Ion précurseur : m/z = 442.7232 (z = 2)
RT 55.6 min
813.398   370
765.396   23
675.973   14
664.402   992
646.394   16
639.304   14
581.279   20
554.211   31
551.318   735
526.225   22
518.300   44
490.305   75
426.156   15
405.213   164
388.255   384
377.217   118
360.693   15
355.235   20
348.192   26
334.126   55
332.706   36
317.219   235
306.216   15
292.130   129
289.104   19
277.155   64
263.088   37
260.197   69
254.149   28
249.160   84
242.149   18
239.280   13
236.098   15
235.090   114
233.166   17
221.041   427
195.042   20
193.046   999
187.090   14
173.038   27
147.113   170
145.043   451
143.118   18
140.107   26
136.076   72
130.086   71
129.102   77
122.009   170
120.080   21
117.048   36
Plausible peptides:
#1 AC[+45.9877]LYAGIK [very high]
Modifications: methylthio (MMTS) blocking on C2
Error: +2.6 ppm
Bond coverage: 7 of 7
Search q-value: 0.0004
Protein: Glutamine synthetase (Glul, P09606)
Stretches of unproven order: none
Annotation: y(1)-H2O 129.10; y(1)-NH3 130.09; imm. Y 136.08; y(1) 147.11; a(2) 193.05; b(2) 221.04; int(AGI) 242.15; int(LY-CO) 249.16; y(2) 260.20; int(C[+45.9877]L) 263.09; int(LY) 277.16; int(YAG) 292.13; y(3) 317.22; y(6)++ 332.71; b(3) 334.13; int(LYA) 348.19; y(4) 388.26; int(LYAG) 405.21; y(5) 551.32; y(6) 664.40; y(7) 813.40

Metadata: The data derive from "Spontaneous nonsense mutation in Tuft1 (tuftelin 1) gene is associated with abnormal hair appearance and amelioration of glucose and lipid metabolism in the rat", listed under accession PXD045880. The sample was obtained from Rattus norvegicus. Liver powder solubilised in 1% SDS, reduced with TCEP, alkylated with MMTS, SP4 cleanup, Lys-C/trypsin digestion, C18 desalting; 50 cm C18 nanoLC, 120 min gradient, Orbitrap Exploris 480 DDA with FAIMS (-40/-60 V). Protein cleavage by trypsin. Which instrument and fragmentation? Orbitrap Exploris 480 and HCD.